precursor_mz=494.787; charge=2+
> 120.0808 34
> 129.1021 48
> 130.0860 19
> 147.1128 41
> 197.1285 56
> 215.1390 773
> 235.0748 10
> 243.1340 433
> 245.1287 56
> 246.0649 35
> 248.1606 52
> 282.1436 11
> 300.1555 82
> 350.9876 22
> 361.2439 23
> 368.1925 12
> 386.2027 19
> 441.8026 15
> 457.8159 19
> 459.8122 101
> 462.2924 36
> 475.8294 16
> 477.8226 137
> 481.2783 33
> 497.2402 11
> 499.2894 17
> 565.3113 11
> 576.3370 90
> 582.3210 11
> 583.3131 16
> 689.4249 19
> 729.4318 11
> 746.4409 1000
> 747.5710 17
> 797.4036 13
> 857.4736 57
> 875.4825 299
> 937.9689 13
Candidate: IEGLNTLTK
Est. probability: 0.99
Modified residues: none
Calculated monoisotopic mass: 987.5601 Da
Matched intensity: 82%
Backbone bonds with an ion: 8 of 8
From protein: Leucine-rich repeat and coiled-coil domain-containing protein 1 (LRRCC1, Q9C099)
Organism: Homo sapiens
Precursor neutral mass: 987.559 Da
Residues the ladder does not order: none
Explained peaks:
> 120.0808 34 <?>
> 129.1021 48 <y1-18>
> 130.0860 19 <y1-17>
> 147.1128 41 <y1>
> 197.1285 56 <?>
> 215.1390 773 <a2>
> 235.0748 10 <?>
> 243.1340 433 <b2>
> 245.1287 56 <?>
> 246.0649 35 <?>
> 248.1606 52 <y2>
> 282.1436 11 <b3-18>
> 300.1555 82 <b3>
> 350.9876 22 <?>
> 361.2439 23 <y3>
> 368.1925 12 <?>
> 386.2027 19 <int. GLNT>
> 441.8026 15 <?>
> 457.8159 19 <?>
> 459.8122 101 <?>
> 462.2924 36 <y4>
> 475.8294 16 <?>
> 477.8226 137 <?>
> 481.2783 33 <?>
> 497.2402 11 <?>
> 499.2894 17 <?>
> 565.3113 11 <?>
> 576.3370 90 <y5>
> 582.3210 11 <?>
> 583.3131 16 <?>
> 689.4249 19 <y6>
> 729.4318 11 <?>
> 746.4409 1000 <y7>
> 747.5710 17 <?>
> 797.4036 13 <?>
> 857.4736 57 <y8-18>
> 875.4825 299 <y8>
> 937.9689 13 <?>

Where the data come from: Biological source: Homo sapiens. The digesting enzyme was trypsin. Fragment ions were generated by HCD.